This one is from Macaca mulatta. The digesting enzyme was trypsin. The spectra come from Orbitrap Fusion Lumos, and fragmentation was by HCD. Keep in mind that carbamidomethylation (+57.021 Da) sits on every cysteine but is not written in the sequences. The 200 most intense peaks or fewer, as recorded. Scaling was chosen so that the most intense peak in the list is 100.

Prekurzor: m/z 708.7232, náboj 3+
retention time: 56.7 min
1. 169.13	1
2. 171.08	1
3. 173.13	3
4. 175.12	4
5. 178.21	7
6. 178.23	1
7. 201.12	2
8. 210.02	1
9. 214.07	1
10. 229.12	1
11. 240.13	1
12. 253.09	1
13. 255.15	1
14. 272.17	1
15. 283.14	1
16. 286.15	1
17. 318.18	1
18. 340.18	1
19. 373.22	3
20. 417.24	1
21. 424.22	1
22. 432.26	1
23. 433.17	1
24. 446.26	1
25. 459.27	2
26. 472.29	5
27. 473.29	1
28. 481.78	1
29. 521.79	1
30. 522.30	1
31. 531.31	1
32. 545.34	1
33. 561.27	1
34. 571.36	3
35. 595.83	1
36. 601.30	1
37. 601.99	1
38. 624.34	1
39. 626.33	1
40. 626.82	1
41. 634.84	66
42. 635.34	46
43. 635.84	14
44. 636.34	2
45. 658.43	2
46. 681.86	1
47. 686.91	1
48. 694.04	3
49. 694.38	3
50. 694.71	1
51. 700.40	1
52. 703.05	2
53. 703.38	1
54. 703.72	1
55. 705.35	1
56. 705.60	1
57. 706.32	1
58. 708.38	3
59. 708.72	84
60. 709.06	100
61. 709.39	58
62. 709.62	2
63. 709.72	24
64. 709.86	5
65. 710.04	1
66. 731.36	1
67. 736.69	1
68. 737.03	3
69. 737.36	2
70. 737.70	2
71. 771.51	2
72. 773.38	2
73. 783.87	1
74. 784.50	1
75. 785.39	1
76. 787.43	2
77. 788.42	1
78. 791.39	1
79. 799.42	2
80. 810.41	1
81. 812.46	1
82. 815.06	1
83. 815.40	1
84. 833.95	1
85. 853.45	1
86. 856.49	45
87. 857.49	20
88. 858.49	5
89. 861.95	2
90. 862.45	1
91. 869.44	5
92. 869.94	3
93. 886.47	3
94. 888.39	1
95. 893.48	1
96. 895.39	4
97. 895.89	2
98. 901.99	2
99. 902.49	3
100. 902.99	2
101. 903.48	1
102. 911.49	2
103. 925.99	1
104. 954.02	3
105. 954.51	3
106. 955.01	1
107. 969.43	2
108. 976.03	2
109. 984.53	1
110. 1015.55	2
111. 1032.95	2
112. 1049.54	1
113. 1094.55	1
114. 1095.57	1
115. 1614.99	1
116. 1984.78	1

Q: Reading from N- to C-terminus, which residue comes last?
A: Arginine, R.

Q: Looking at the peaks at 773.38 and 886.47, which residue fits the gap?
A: Measured gap 113.09 versus residue mass 113.08: a match to leucine or isoleucine (L/I).

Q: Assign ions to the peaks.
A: 175.12 = y1 +R, 459.27 = y4 +GVQ, 773.38 = y7 +GQE, 886.47 = y8 +L, 521.79 = y9²⁺ +R, 634.84 = y11²⁺ +PE, 799.42 = y14²⁺ +TLD, 201.12 = b2 +TV, 856.49 = b8, 861.95 = b16²⁺, 911.49 = b17²⁺ +V, 286.15 = y2-NH3, 869.44 = y8-NH3, 626.33 = y11-NH3²⁺, 954.02 = y17-NH3²⁺, 853.45 = b16-NH3²⁺, 902.49 = b17-H2O²⁺, 173.13 = a2, 703.05 = parent-NH3³⁺, 708.72 = parent³⁺, 229.12 = int(LD), 635.34 = y11²⁺ isotope, 635.84 = y11²⁺ 2nd isotope, 636.34 = y11²⁺ 3rd isotope, 703.38 = parent-NH3³⁺ isotope, 703.72 = parent-NH3³⁺ 2nd isotope, 709.06 = parent³⁺ isotope, 709.39 = parent³⁺ 2nd isotope, 709.72 = parent³⁺ 3rd isotope, 857.49 = b8 isotope, 858.49 = b8 2nd isotope, 862.45 = b16²⁺ isotope, 902.99 = b17-H2O²⁺ isotope, 954.51 = y17-NH3²⁺ isotope, 955.01 = y17-NH3²⁺ 2nd isotope

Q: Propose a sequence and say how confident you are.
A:
1. TVAVRTLDPERLGQEGVQR: confident

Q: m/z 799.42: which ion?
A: The m/z 799.42 peak is y14²⁺, meaning the last 14 residues (TLDPERLGQEGVQR), charge 2+.

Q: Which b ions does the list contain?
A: b2, b8, b16 and b17.